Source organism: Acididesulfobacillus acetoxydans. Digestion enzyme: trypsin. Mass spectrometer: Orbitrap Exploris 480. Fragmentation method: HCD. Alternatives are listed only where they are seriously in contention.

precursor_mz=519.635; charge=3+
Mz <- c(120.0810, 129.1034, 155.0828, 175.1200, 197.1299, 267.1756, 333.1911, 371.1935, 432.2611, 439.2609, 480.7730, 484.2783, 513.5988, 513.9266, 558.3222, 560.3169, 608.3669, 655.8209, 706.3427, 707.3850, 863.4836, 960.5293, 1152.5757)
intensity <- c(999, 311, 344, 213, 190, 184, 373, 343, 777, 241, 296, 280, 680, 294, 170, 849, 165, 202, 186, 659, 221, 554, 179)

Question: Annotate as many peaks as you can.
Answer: {"y1": 175.1200, "y3": 333.1911, "y4": 432.2611, "y5": 560.3169, "y6": 707.3850, "y8": 863.4836, "y9": 960.5293, "y9++": 480.7730, "b4": 371.1935, "b5": 484.2783, "int PG": 155.0828, "imm. F": 120.0810}

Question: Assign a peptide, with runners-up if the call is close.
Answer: {"IAGELLPGVFQVSAR": "99%"}

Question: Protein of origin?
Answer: Pyruvate:ferredoxin oxidoreductase (DEACI_1060, A0A8S0XVN2), residues 100 to 114.

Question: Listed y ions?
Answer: y1, y3, y4, y5, y6, y8 and y9.

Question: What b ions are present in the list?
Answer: b4 and b5.

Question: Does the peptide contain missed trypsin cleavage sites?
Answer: No missed sites.